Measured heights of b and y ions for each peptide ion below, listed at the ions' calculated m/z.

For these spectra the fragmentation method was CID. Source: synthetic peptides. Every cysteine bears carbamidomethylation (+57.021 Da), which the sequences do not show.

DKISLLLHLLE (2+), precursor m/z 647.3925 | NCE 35
peak 244.129 / 0.071 "b2"
peak 261.145 / 0.075 "y2"
peak 279.168 / 0.003 "b5^2"
peak 357.213 / 0.126 "b3"
peak 369.231 / 0.001 "y6^2"
peak 374.229 / 0.033 "y3"
peak 392.252 / 0.006 "b7^2"
peak 425.773 / 0.005 "y7^2"
peak 444.245 / 0.050 "b4"
peak 460.782 / 0.160 "b8^2"
peak 469.289 / 0.001 "y8^2"
peak 511.287 / 0.305 "y4"
peak 517.324 / 0.571 "b9^2"
peak 525.832 / 0.005 "y9^2"
peak 557.329 / 0.131 "b5"
peak 573.866 / 1.000 "b10^2"
peak 589.879 / 0.217 "y10^2"
peak 624.372 / 0.253 "y5"
peak 670.413 / 0.180 "b6"
peak 737.456 / 0.189 "y6"
peak 783.497 / 0.269 "b7"
peak 850.540 / 0.090 "y7"
peak 920.556 / 0.187 "b8"
peak 937.572 / 0.401 "y8"
peak 1033.641 / 0.287 "b9"
peak 1050.656 / 0.278 "y9"
peak 1146.724 / 0.076 "b10"

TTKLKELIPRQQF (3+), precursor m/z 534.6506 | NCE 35
peak 166.086 / 0.021 "y1"
peak 166.102 / 0.021 "b3^2"
peak 203.103 / 0.047 "b2"
peak 286.692 / 0.002 "b5^2"
peak 289.656 / 0.001 "y4^2"
peak 294.145 / 0.002 "y2"
peak 331.198 / 0.013 "b3"
peak 338.182 / 0.190 "y5^2"
peak 351.213 / 0.014 "b6^2"
peak 394.724 / 0.022 "y6^2"
peak 407.755 / 0.034 "b7^2"
peak 422.203 / 0.017 "y3"
peak 444.282 / 0.037 "b4"
peak 464.297 / 0.297 "b8^2"
peak 512.824 / 0.028 "b9^2"
peak 572.377 / 0.021 "b5"
peak 578.305 / 0.013 "y4"
peak 579.835 / 0.014 "y9^2"
peak 590.874 / 0.011 "b10^2"
peak 636.377 / 0.056 "y10^2"
peak 654.904 / 0.034 "b11^2"
peak 675.357 / 1.000 "y5"
peak 700.425 / 0.165 "y11^2"
peak 701.419 / 0.047 "b6"
peak 718.933 / 0.252 "b12^2"
peak 750.948 / 0.015 "y12^2"
peak 788.441 / 0.034 "y6"
peak 814.503 / 0.034 "b7"
peak 901.525 / 0.008 "y7"
peak 927.587 / 0.087 "b8"
peak 1030.568 / 0.002 "y8"
peak 1158.663 / 0.001 "y9"
peak 1180.741 / 0.001 "b10"
peak 1271.747 / 0.001 "y10"

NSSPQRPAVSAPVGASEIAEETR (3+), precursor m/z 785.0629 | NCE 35
peak 276.167 / 0.082 "y2"
peak 289.114 / 0.005 "b3"
peak 303.148 / 0.002 "y5^2"
peak 384.193 / 0.002 "b7^2"
peak 386.167 / 0.003 "b4"
peak 405.209 / 0.128 "y3"
peak 419.712 / 0.009 "b8^2"
peak 424.211 / 0.008 "y7^2"
peak 469.246 / 0.088 "b9^2"
peak 512.762 / 0.061 "b10^2"
peak 514.226 / 0.024 "b5"
peak 534.252 / 0.429 "y4"
peak 548.281 / 0.299 "b11^2"
peak 596.807 / 0.124 "b12^2"
peak 605.289 / 0.401 "y5"
peak 629.817 / 1.000 "y12^2"
peak 646.341 / 0.375 "b13^2"
peak 665.336 / 0.133 "y13^2"
peak 670.327 / 0.060 "b6"
peak 674.852 / 0.275 "b14^2"
peak 708.852 / 0.058 "y14^2"
peak 710.371 / 0.476 "b15^2"
peak 718.373 / 0.341 "y6"
peak 753.887 / 0.194 "b16^2"
peak 758.386 / 0.036 "y15^2"
peak 767.379 / 0.204 "b7"
peak 818.408 / 0.251 "b17^2"
peak 838.417 / 0.021 "b8"
peak 842.431 / 0.052 "y17^2"
peak 847.416 / 0.191 "y7"
peak 874.950 / 0.569 "b18^2"
peak 910.469 / 0.752 "b19^2"
peak 934.448 / 0.289 "y8"
peak 937.485 / 0.109 "b9"
peak 974.990 / 0.288 "b20^2"
peak 984.511 / 0.011 "y19^2"
peak 1005.485 / 0.171 "y9"
peak 1024.517 / 0.093 "b10"
peak 1033.037 / 0.292 "y20^2"
peak 1039.511 / 0.279 "b21^2"
peak 1062.506 / 0.305 "y10"
peak 1076.553 / 0.111 "y21^2"
peak 1090.035 / 0.209 "b22^2"
peak 1095.554 / 0.457 "b11"
peak 1120.069 / 0.003 "y22^2"
peak 1161.575 / 0.040 "y11"
peak 1192.607 / 0.001 "b12"
peak 1258.627 / 0.357 "y12"
peak 1291.675 / 0.020 "b13"
peak 1329.664 / 0.016 "y13"
peak 1348.697 / 0.002 "b14"
peak 1416.697 / 0.009 "y14"
peak 1419.734 / 0.011 "b15"
peak 1506.766 / 0.001 "b16"
peak 1515.765 / 0.002 "y15"
peak 1683.855 / 0.002 "y17"

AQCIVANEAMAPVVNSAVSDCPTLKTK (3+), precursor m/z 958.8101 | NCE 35
peak 344.224 / 0.012 "y6^2"
peak 360.134 / 0.048 "b3"
peak 376.255 / 0.010 "y3"
peak 424.239 / 0.009 "y7^2"
peak 473.218 / 0.050 "b4"
peak 489.340 / 0.010 "y4"
peak 525.268 / 0.010 "y9^2"
peak 572.286 / 0.066 "b5"
peak 574.803 / 0.011 "y10^2"
peak 590.387 / 0.011 "y5"
peak 610.321 / 0.004 "y11^2"
peak 643.323 / 0.054 "b6"
peak 687.440 / 0.033 "y6"
peak 710.859 / 0.026 "y13^2"
peak 757.366 / 0.032 "b7"
peak 760.393 / 0.025 "y14^2"
peak 847.471 / 0.062 "y7"
peak 858.453 / 0.385 "y16^2"
peak 886.409 / 0.128 "b8"
peak 893.972 / 0.279 "y17^2"
peak 959.492 / 0.003 "y18^2"
peak 962.498 / 0.002 "y8"
peak 995.011 / 0.662 "y19^2"
peak 1049.530 / 0.045 "y9"
peak 1059.532 / 0.269 "y20^2"
peak 1088.486 / 0.047 "b10"
peak 1116.554 / 0.542 "y21^2"
peak 1148.598 / 0.036 "y10"
peak 1152.072 / 1.000 "y22^2"
peak 1159.523 / 0.065 "b11"
peak 1201.606 / 0.772 "y23^2"
peak 1219.635 / 0.016 "y11"
peak 1258.148 / 0.332 "y24^2"
peak 1306.667 / 0.027 "y12"
peak 1338.164 / 0.396 "y25^2"
peak 1364.659 / 0.010 "b26^2"
peak 1420.710 / 0.017 "y13"
peak 1454.713 / 0.008 "b14"
peak 1519.778 / 0.011 "y14"
peak 1655.788 / 0.002 "b16"
peak 1715.900 / 0.008 "y16"
peak 1786.937 / 0.002 "y17"

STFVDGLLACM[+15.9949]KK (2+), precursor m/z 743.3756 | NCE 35
peak 275.208 / 0.019 "y2"
peak 336.155 / 0.119 "b3"
peak 383.701 / 0.025 "y6^2"
peak 422.243 / 0.074 "y3"
peak 435.224 / 0.090 "b4"
peak 440.243 / 0.033 "y7^2"
peak 468.754 / 0.117 "y8^2"
peak 526.267 / 0.126 "y9^2"
peak 550.251 / 0.243 "b5"
peak 575.802 / 0.217 "y10^2"
peak 582.274 / 0.311 "y4"
peak 607.272 / 0.046 "b6"
peak 649.336 / 0.550 "y11^2"
peak 653.311 / 0.545 "y5"
peak 670.323 / 0.064 "b12^2"
peak 720.356 / 0.143 "b7"
peak 766.395 / 0.418 "y6"
peak 833.440 / 0.073 "b8"
peak 879.479 / 0.097 "y7"
peak 904.477 / 0.057 "b9"
peak 936.501 / 1.000 "y8"
peak 1051.527 / 0.532 "y9"
peak 1064.508 / 0.035 "b10"
peak 1150.596 / 0.120 "y10"
peak 1211.543 / 0.020 "b11"
peak 1297.664 / 0.037 "y11"
peak 1339.638 / 0.048 "b12"

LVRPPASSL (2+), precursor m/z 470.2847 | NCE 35
peak 132.102 / 0.001 "y1"
peak 213.160 / 0.285 "b2"
peak 219.134 / 0.308 "y2"
peak 282.187 / 0.005 "b5^2"
peak 306.166 / 0.125 "y3"
peak 317.705 / 0.017 "b6^2"
peak 361.221 / 0.034 "b7^2"
peak 364.208 / 0.026 "y7^2"
peak 369.261 / 0.875 "b3"
peak 377.203 / 0.021 "y4"
peak 404.737 / 1.000 "b8^2"
peak 413.743 / 0.145 "y8^2"
peak 474.256 / 0.003 "y5"
peak 563.366 / 0.012 "b5"
peak 571.309 / 0.756 "y6"
peak 634.404 / 0.375 "b6"
peak 721.436 / 0.554 "b7"
peak 727.410 / 0.837 "y7"
peak 808.468 / 0.462 "b8"
peak 826.478 / 0.059 "y8"

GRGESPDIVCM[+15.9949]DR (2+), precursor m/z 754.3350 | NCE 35
peak 214.130 / 0.011 "b2"
peak 271.151 / 0.010 "b3"
peak 290.146 / 0.019 "y2"
peak 400.194 / 0.196 "b4"
peak 405.186 / 0.007 "y6^2"
peak 437.181 / 0.021 "y3"
peak 456.233 / 0.004 "b9^2"
peak 462.699 / 0.004 "y7^2"
peak 487.226 / 0.067 "b5"
peak 511.226 / 0.025 "y8^2"
peak 536.248 / 0.022 "b10^2"
peak 584.279 / 0.010 "b6"
peak 597.212 / 0.065 "y4"
peak 619.263 / 0.010 "y10^2"
peak 647.774 / 0.021 "y11^2"
peak 667.279 / 0.028 "b12^2"
peak 696.280 / 0.119 "y5"
peak 699.306 / 1.000 "b7"
peak 809.364 / 0.589 "y6"
peak 812.390 / 0.099 "b8"
peak 911.458 / 0.154 "b9"
peak 924.391 / 0.021 "y7"
peak 1021.444 / 0.122 "y8"
peak 1071.489 / 0.056 "b10"
peak 1108.476 / 0.192 "y9"
peak 1218.524 / 0.019 "b11"
peak 1237.519 / 0.008 "y10"
peak 1294.540 / 0.101 "y11"
peak 1333.551 / 0.251 "b12"
peak 1450.641 / 0.003 "y12"

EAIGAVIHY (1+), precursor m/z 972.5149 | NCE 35
peak 314.171 / 0.013 "b3"
peak 319.140 / 0.301 "y2"
peak 371.193 / 0.007 "b4"
peak 432.224 / 0.289 "y3"
peak 442.230 / 0.048 "b5"
peak 531.293 / 0.089 "y4"
peak 541.298 / 0.289 "b6"
peak 602.330 / 0.036 "y5"
peak 654.382 / 0.217 "b7"
peak 659.351 / 0.165 "y6"
peak 772.435 / 0.162 "y7"
peak 791.441 / 1.000 "b8"
peak 843.472 / 0.098 "y8"

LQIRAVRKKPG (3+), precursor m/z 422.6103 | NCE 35
peak 173.092 / 0.174 "y2"
peak 215.145 / 0.001 "y4^2"
peak 242.150 / 0.054 "b2"
peak 256.171 / 0.004 "b4^2"
peak 293.195 / 0.002 "y5^2"
peak 301.187 / 0.019 "y3"
peak 341.224 / 0.003 "b6^2"
peak 342.729 / 0.010 "y6^2"
peak 355.234 / 0.005 "b3"
peak 378.248 / 0.018 "y7^2"
peak 419.275 / 0.001 "b7^2"
peak 429.282 / 0.005 "y4"
peak 456.299 / 0.015 "y8^2"
peak 483.322 / 0.119 "b8^2"
peak 511.335 / 0.013 "b4"
peak 512.841 / 0.177 "y9^2"
peak 547.369 / 1.000 "b9^2"
peak 576.870 / 0.238 "y10^2"
peak 582.372 / 0.029 "b5"
peak 585.383 / 0.007 "y5"
peak 681.441 / 0.005 "b6"
peak 684.452 / 0.003 "y6"
peak 755.489 / 0.007 "y7"
peak 837.542 / 0.005 "b7"

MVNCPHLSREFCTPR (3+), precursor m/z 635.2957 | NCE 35
peak 187.113 / 0.005 "y3^2"
peak 231.116 / 0.032 "b2"
peak 267.129 / 0.005 "y4^2"
peak 272.172 / 0.011 "y2"
peak 345.159 / 0.023 "b3"
peak 370.154 / 0.003 "b6^2"
peak 373.219 / 0.010 "y3"
peak 405.184 / 0.007 "y6^2"
peak 470.212 / 0.013 "b8^2"
peak 483.235 / 0.023 "y7^2"
peak 505.190 / 0.048 "b4"
peak 526.751 / 0.060 "y8^2"
peak 533.250 / 0.029 "y4"
peak 548.263 / 0.028 "b9^2"
peak 583.293 / 0.085 "y9^2"
peak 602.242 / 0.033 "b5"
peak 612.784 / 0.074 "b10^2"
peak 651.822 / 0.028 "y10^2"
peak 680.318 / 0.017 "y5"
peak 686.318 / 0.012 "b11^2"
peak 700.349 / 0.473 "y11^2"
peak 739.301 / 0.029 "b6"
peak 766.334 / 0.020 "b12^2"
peak 780.364 / 0.178 "y12^2"
peak 809.361 / 0.050 "y6"
peak 837.385 / 1.000 "y13^2"
peak 852.385 / 0.042 "b7"
peak 865.384 / 0.020 "b14^2"
peak 886.920 / 0.175 "y14^2"
peak 939.418 / 0.017 "b8"
peak 965.462 / 0.001 "y7"
peak 1052.494 / 0.004 "y8"
peak 1095.519 / 0.016 "b9"
peak 1302.637 / 0.001 "y10"
peak 1371.630 / 0.001 "b11"

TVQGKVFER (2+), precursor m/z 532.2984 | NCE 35
peak 175.119 / 0.088 "y1"
peak 201.123 / 0.170 "b2"
peak 304.162 / 0.049 "y2"
peak 329.182 / 0.085 "b3"
peak 339.700 / 0.014 "y5^2"
peak 368.211 / 0.027 "y6^2"
peak 386.203 / 0.034 "b4"
peak 432.240 / 1.000 "y7^2"
peak 445.243 / 0.006 "b8^2"
peak 451.230 / 0.271 "y3"
peak 481.775 / 0.193 "y8^2"
peak 514.298 / 0.065 "b5"
peak 550.298 / 0.396 "y4"
peak 613.367 / 0.092 "b6"
peak 678.393 / 0.126 "y5"
peak 735.415 / 0.797 "y6"
peak 760.435 / 0.030 "b7"
peak 863.473 / 0.676 "y7"
peak 889.478 / 0.085 "b8"
peak 962.542 / 0.002 "y8"